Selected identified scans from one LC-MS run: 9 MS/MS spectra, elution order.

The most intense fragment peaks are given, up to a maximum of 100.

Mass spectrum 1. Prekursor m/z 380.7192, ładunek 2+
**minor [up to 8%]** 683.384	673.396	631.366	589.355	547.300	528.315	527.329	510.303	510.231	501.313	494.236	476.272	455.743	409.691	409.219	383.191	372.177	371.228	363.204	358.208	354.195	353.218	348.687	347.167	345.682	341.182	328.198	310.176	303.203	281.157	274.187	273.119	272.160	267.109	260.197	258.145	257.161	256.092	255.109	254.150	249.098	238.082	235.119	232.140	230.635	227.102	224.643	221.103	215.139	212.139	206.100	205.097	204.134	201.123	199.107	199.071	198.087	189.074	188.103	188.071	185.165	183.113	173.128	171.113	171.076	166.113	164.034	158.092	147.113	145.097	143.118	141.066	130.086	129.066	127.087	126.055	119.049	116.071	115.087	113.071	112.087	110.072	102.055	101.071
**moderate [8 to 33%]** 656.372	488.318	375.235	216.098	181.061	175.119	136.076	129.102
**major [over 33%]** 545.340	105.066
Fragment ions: immonium Q (101.071); immonium R-17 (112.087); int(GI-28) (143.118); y_1-17 (158.092); int(GI) (171.113); int(TV-28) (173.128); y_1 (175.119); int(TV-18) (183.113); a_2 (188.103); b_2-18 (198.087); b_2-17 (199.071); int(TV) (201.123); int(IT) (215.139); b_2 (216.098); int(GIT-18) (254.150); b_3-18 (255.109); b_3-17 (256.092); y_2-17 (257.161); int(GIT) (272.160); b_3 (273.119); y_2 (274.187); y_6-18^2+ (328.198); y_3-17 (358.208); int(GITV) (371.228); y_3 (375.235); y_4 (488.318); y_5-18 (527.329); y_5-17 (528.315); y_5 (545.340); y_6-17 (656.372); y_6 (673.396)
Match: SQGITVR (firm, 99%)
PTMs: none | Observed mass: 759.424 Da

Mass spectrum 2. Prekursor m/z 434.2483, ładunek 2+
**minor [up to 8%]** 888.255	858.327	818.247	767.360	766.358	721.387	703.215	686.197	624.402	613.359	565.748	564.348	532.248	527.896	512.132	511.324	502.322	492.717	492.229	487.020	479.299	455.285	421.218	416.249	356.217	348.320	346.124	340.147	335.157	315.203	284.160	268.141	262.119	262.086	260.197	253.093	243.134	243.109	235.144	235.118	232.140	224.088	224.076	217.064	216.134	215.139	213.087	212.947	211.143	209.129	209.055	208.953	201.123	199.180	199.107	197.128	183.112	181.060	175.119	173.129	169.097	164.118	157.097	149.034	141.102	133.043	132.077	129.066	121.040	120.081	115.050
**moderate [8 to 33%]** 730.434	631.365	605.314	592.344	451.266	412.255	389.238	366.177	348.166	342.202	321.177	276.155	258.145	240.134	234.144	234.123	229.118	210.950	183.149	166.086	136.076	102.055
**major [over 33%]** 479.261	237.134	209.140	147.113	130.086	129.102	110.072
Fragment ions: immonium E (102.055); immonium H (110.072); y_1-18 (129.102); y_1-17 (130.086); y_1 (147.113); int(VE-28) (201.123); a_2 (209.140); int(EI-28) (215.139); int(VE) (229.118); b_2 (237.134); b_4^2+ (240.134); int(EI) (243.134); y_2-18 (258.145); y_2 (276.155); int(VEI) (342.202); b_3-18 (348.166); int(EII) (356.217); b_3 (366.177); y_3 (389.238); a_4 (451.266); int(VEII) (455.285); b_4 (479.261); y_4 (502.322); a_5 (564.348); b_5 (592.344); y_5-18 (613.359); y_5 (631.365); b_6 (721.387); y_6 (730.434)
Match: HVEIIEK (firm, 99%)
PTMs: none | Observed mass: 866.482 Da

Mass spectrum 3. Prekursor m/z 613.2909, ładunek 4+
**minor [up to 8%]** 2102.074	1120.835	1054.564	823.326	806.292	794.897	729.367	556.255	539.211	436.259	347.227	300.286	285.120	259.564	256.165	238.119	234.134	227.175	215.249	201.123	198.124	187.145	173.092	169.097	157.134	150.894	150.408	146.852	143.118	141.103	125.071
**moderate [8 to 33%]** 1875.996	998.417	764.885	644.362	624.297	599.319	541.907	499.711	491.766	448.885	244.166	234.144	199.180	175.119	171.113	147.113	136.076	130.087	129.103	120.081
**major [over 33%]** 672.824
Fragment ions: y_1-18 (129.103); y_1-17 (130.087); immonium Y (136.076); int(PA-28) (141.103); int(AV-28) (143.118); y_1 (147.113); int(PA) (169.097); int(AV) (171.113); int(LS) (201.123); y_2 (234.144); b_4-18 (285.120); y_3 (347.227); y_13^3+ (448.885); y_12^2+ (624.297); y_13^2+ (672.824); y_14^2+ (729.367); y_15^2+ (764.885); b_9-17 (806.292); b_9 (823.326)
Match: GGSTGYDNAVALPAGGRGDEEELSK (good, 90%)
PTMs: none | Observed mass: 2449.134 Da

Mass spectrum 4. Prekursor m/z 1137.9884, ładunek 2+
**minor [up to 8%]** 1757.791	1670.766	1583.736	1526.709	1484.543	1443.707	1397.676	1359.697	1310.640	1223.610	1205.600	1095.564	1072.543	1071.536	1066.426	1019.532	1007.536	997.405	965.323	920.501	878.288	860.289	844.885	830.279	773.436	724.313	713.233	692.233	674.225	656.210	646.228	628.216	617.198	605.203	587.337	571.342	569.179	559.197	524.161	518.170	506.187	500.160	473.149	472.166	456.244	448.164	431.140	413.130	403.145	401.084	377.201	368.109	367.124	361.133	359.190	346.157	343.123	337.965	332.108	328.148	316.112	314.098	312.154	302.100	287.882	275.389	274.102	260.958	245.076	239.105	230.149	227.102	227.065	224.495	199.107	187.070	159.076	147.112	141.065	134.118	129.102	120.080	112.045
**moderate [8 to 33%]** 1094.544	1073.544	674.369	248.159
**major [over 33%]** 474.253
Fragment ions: immonium F (120.080); y_1-18 (129.102); y_1 (147.112); a_2 (159.076); b_2 (187.070); int(PE-28) (199.107); int(ED-18) (227.065); int(PE) (227.102); y_2-18 (230.149); int(ED) (245.076); y_2 (248.159); int(SGE) (274.102); int(EDS-18) (314.098); b_3 (316.112); int(PET) (328.148); int(EDS) (332.108); y_3-18 (359.190); int(SSGE) (361.133); y_3 (377.201); a_4 (403.145); b_4-18 (413.130); b_4 (431.140); y_4-18 (456.244); y_4 (474.253); b_5-18 (500.160); b_5 (518.170); y_5 (587.337); b_6 (605.203); b_7-18 (674.225); y_6 (674.369); b_7 (692.233); y_7 (773.436); b_9-18 (860.289); b_9 (878.288); y_8 (920.501); b_10 (965.323); y_9 (1007.536); y_11-18 (1205.600); y_11 (1223.610); y_12 (1310.640); y_13 (1397.676); y_14 (1526.709); y_15 (1583.736); y_16 (1670.766); y_17 (1757.791)
Match: GEEDSSSGESSESSFVSIPETK (firm, 99%)
PTMs: none | Observed mass: 2273.962 Da

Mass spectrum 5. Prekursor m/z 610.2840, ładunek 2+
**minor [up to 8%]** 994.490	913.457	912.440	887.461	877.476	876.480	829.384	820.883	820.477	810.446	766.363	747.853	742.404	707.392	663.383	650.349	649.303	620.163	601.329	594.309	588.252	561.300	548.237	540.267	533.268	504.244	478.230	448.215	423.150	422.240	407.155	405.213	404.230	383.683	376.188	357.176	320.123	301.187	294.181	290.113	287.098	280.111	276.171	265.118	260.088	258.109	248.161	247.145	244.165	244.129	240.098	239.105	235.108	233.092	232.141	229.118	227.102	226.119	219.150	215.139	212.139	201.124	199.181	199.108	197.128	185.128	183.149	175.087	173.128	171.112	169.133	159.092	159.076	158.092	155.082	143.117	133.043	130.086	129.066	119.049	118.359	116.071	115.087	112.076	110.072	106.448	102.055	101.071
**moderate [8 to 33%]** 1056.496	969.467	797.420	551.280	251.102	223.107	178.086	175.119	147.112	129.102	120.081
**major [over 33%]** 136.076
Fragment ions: immonium Q (101.071); immonium E (102.055); immonium F (120.081); y_1-18 (129.102); y_1-17 (130.086); immonium Y (136.076); y_1 (147.112); int(VE-28) (201.124); int(FV-28) (219.150); a_2 (223.107); int(VE) (229.118); b_2-18 (233.092); int(EQ-18) (240.098); int(FV) (247.145); b_2 (251.102); int(EQ) (258.109); int(SGD) (260.088); y_2-18 (276.171); b_3-18 (290.113); y_2 (294.181); int(GDF) (320.123); int(VEQ) (357.176); int(FVE) (376.188); y_3-18 (404.230); y_3-17 (405.213); int(SGDF) (407.155); y_3 (422.240); b_4 (423.150); y_7-17^2+ (448.215); int(FVEQ) (504.244); y_4-18 (533.268); y_4 (551.280); y_5 (650.349); y_6 (797.420); y_7 (912.440); y_8 (969.467); y_9 (1056.496)
Match: YSGDFVEQFK (firm, 99%)
PTMs: none | Observed mass: 1218.553 Da

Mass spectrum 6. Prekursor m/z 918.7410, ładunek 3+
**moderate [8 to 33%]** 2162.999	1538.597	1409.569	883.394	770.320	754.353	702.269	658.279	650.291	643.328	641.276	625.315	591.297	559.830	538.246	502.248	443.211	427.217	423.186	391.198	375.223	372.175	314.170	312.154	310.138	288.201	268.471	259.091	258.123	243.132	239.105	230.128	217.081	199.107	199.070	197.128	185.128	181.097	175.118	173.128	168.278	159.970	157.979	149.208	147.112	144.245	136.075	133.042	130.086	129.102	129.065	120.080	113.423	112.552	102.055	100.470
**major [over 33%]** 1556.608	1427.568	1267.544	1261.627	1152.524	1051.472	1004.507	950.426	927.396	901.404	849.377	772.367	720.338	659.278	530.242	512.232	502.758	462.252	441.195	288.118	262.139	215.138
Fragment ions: a_1 (102.055); y_1-18 (129.102); y_1-17 (130.086); immonium C(cam) (133.042); y_1 (147.112); int(PT-18) (181.097); int(AL) (185.128); int(SE-18) (199.070); int(PT) (199.107); a_2 (215.138); int(SE) (217.081); b_2 (243.132); int(EE) (259.091); y_2 (262.139); int(SEA) (288.118); b_3-18 (312.154); int(EAL) (314.170); int(LEE) (372.175); y_3 (375.223); int(EPTV) (427.217); b_4-18 (441.195); int(EALE) (443.211); y_4 (462.252); a_5 (502.248); b_5-18 (512.232); b_5 (530.242); y_5 (591.297); b_6-18 (625.315); b_6 (643.328); int(PTVEC(+57.02)D) (702.269); y_6 (720.338); b_7-18 (754.353); b_7 (772.367); y_7 (849.377); b_8-18 (883.394); b_8 (901.404); y_16^2+ (927.396); y_8 (950.426); y_9 (1051.472); y_10 (1152.524); y_11 (1267.544); y_12-18 (1409.569); y_12 (1427.568); y_13-18 (1538.597); y_13 (1556.608)
Match: EISEALEEPTVEC(+57.02)DTTTEEESIDK (firm, 99%)
PTMs: carbamidomethylation on C13 | Observed mass: 2753.201 Da

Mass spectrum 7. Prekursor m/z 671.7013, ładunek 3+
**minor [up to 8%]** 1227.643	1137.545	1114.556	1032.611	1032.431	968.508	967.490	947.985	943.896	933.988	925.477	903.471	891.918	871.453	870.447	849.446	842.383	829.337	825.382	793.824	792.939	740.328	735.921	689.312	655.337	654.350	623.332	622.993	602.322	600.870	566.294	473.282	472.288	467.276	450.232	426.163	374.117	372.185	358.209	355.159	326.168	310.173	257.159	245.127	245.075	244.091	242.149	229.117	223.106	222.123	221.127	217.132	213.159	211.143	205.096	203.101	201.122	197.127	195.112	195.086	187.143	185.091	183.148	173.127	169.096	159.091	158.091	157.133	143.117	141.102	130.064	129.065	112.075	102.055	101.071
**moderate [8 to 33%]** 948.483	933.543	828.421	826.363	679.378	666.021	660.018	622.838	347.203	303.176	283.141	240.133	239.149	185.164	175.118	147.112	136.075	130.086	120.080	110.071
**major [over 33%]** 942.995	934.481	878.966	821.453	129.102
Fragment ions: immonium Q (101.071); immonium E (102.055); b_2-18^2+ (120.080); y_1-17 (158.091); y_1 (175.118); b_2-18 (239.149); b_2-17 (240.133); int(QD) (244.091); b_2 (257.159); b_3-17 (355.159); b_3 (372.185); y_4 (473.282); y_9^2+ (566.294); y_5 (602.322); y_10^2+ (622.838); precursor-17^3+ (666.021); y_11^2+ (679.378); y_12^2+ (735.921); y_13^2+ (792.939); y_14^2+ (821.453); y_7 (828.421); y_15-17^2+ (870.447); y_15^2+ (878.966); y_16-18^2+ (933.988); y_16-17^2+ (934.481); y_16^2+ (942.995); y_8-17 (967.490); y_9-17 (1114.556); y_10-17 (1227.643)
Match: KQDGNILLFRPEENAIR (firm, 99%)
PTMs: none | Observed mass: 2012.082 Da

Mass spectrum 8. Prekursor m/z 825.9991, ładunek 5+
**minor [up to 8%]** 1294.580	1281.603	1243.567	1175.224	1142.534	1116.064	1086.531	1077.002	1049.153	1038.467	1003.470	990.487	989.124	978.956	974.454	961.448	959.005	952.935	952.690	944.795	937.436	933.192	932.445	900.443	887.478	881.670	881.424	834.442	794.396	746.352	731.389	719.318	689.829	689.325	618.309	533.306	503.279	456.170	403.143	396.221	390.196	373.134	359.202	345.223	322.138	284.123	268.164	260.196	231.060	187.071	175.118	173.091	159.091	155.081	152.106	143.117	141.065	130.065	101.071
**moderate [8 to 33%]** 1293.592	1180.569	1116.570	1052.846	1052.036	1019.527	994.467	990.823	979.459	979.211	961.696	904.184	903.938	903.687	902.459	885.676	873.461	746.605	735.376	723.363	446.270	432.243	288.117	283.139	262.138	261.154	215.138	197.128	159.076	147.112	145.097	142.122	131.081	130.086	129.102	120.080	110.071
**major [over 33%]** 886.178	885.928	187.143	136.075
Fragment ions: immonium Q (101.071); immonium H (110.071); immonium F (120.080); y_1-18 (129.102); y_1-17 (130.086); immonium Y (136.075); y_1 (147.112); immonium W (159.091); a_2 (187.143); b_2-18 (197.128); b_2 (215.138); y_2 (262.138); b_3-18 (268.164); int(DAP) (284.123); int(TAD) (288.117); int(ADDA) (373.134); int(TADD) (403.143); y_4 (432.243); y_6 (618.309); y_7 (731.389); y_9 (887.478); y_17^2+ (902.459); y_26^3+ (944.795); y_18^2+ (959.005); y_27^3+ (990.487); y_27^3+ iso1 (990.823); y_20^2+ (1052.036); y_21^2+ (1116.064); y_21^2+ iso1 (1116.570); y_32^3+ (1180.569)
Match: ITADDAPGETWHMVFSHQGEIPYREGQSVGVIADGIDK (good, 90%)
PTMs: none | Observed mass: 4124.959 Da

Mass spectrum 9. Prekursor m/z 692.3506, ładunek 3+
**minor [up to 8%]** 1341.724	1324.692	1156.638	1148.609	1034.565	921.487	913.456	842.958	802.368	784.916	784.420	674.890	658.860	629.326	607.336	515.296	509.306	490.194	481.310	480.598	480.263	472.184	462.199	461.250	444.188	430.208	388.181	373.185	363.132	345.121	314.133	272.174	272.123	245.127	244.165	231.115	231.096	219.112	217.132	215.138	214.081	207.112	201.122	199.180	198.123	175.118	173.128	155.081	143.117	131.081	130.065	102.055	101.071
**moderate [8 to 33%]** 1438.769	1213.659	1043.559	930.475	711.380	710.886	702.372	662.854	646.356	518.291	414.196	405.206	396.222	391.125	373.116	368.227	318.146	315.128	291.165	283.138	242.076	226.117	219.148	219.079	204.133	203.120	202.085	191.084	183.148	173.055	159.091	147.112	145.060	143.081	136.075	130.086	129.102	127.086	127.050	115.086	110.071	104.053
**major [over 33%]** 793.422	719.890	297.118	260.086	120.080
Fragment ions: immonium Q (101.071); immonium M (104.053); immonium H (110.071); immonium F (120.080); y_1-18 (129.102); y_1-17 (130.086); a_2 (145.060); y_1 (147.112); b_2 (173.055); int(SM-28) (191.084); int(PQ-28) (198.123); int(MV-28) (203.120); y_2 (204.133); int(FP-28) (217.132); int(SM) (219.079); int(PQ) (226.117); int(MV) (231.115); b_3-18 (242.076); int(FP) (245.127); b_3 (260.086); int(PQG) (283.138); y_3 (291.165); int(SMV) (318.146); a_4 (363.132); b_4-18 (373.116); int(FPQ) (373.185); y_4-17 (388.181); b_4 (391.125); int(PQGL) (396.222); y_4 (405.206); int(FPQG) (430.208); a_5 (462.199); b_5-18 (472.184); b_5 (490.194); int(PQGLL) (509.306); y_5 (518.291); y_11^2+ (607.336); y_6-17 (629.326); y_12-17^2+ (662.854); y_13-18^2+ (710.886); y_13-17^2+ (711.380); y_13^2+ (719.890); y_14-18^2+ (784.420); y_14-17^2+ (784.916); y_7 (793.422); y_15^2+ (842.958); y_8-17 (913.456); y_8 (930.475); y_9 (1043.559); y_10 (1156.638); y_11 (1213.659); y_12-17 (1324.692); y_12 (1341.724); y_13 (1438.769)
Match: GDSMVFPQGLLHFQLNSGK (firm, 99%)
PTMs: none | Observed mass: 2074.030 Da

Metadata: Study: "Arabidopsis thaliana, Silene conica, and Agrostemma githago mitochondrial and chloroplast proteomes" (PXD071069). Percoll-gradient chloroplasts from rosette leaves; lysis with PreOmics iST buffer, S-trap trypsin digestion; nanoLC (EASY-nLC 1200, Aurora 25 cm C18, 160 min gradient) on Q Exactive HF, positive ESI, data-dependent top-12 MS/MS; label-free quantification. Cleavage enzyme: trypsin. Mass spectrometer Q Exactive HF, fragmentation HCD.